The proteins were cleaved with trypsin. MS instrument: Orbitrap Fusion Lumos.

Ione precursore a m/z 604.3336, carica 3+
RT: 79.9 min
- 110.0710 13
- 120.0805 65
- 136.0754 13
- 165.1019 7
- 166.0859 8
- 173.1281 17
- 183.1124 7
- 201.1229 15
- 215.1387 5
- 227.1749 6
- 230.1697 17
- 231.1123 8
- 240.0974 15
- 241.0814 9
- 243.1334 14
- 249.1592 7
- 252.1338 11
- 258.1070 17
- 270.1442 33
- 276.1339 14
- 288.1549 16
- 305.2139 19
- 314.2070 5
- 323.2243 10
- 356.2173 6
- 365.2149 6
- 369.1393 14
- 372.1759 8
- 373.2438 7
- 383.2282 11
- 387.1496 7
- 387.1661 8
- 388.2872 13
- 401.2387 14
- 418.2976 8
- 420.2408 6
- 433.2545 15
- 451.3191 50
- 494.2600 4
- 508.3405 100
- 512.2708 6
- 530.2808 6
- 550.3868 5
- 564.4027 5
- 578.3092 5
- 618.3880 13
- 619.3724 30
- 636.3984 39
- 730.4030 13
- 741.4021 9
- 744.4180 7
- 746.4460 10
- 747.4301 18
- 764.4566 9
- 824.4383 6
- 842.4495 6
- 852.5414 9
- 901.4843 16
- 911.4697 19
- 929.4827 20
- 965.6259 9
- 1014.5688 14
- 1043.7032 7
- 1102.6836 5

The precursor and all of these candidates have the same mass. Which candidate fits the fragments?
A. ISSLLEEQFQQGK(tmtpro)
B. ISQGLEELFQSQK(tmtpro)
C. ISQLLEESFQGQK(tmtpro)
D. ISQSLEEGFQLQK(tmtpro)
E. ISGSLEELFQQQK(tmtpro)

The answer is A.

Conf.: firm, 98%
Interpreted peaks: imm. F = 120.08, a2 = 173.13, b2-18 = 183.11, b2 = 201.12, int. LE-28 = 215.14, int. LL = 227.17, int. EQ-18 = 240.10, int. LE = 243.13, int. EQ = 258.11, b3-18 = 270.14, int. QF = 276.13, b3 = 288.15, whole tag = 305.21, int. SLL = 314.21, int. LLE = 356.22, int. EEQ-18 = 369.14, int. LEE = 372.18, a4 = 373.24, b4-18 = 383.23, int. EEQ = 387.15, b4 = 401.24, y1 = 451.32, y2 = 508.34, y3-18 = 618.39, y3-17 = 619.37, y3 = 636.40, y4-18 = 746.45, y4-17 = 747.43, y4 = 764.46